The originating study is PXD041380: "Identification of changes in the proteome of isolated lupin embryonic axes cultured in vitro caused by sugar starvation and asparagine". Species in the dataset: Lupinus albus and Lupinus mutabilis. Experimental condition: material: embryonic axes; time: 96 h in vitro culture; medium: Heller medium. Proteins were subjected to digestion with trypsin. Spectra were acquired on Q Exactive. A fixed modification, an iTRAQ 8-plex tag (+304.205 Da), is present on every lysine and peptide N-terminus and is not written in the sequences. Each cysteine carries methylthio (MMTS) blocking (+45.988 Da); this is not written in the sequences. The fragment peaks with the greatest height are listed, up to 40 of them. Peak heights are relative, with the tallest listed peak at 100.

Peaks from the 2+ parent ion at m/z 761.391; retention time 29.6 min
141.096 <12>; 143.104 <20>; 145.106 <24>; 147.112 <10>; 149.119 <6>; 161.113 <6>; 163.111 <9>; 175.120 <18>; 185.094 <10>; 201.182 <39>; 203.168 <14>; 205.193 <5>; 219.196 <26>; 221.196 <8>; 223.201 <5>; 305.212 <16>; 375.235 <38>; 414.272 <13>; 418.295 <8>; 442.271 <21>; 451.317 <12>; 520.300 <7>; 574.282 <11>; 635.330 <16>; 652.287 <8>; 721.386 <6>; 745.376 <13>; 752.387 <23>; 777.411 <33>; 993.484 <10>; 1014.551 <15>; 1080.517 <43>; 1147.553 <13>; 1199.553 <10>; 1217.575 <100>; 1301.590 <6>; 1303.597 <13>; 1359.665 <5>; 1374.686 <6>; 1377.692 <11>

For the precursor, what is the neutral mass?
Neutral mass = 2 × (m/z − 1.00728) = 1520.767 Da.

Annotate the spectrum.
y1 +R	175.120
y3 +LS	375.235
y7	777.411
y9 +TD	993.484
y10 +S	1080.517
b1 +H	442.271
b4 +STD	745.376
b8	1147.553
b8^2	574.282
a1	414.272
p-18^2	752.387
cleaved tag	305.212

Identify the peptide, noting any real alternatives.
1. HSTDSLSDLSR, 99%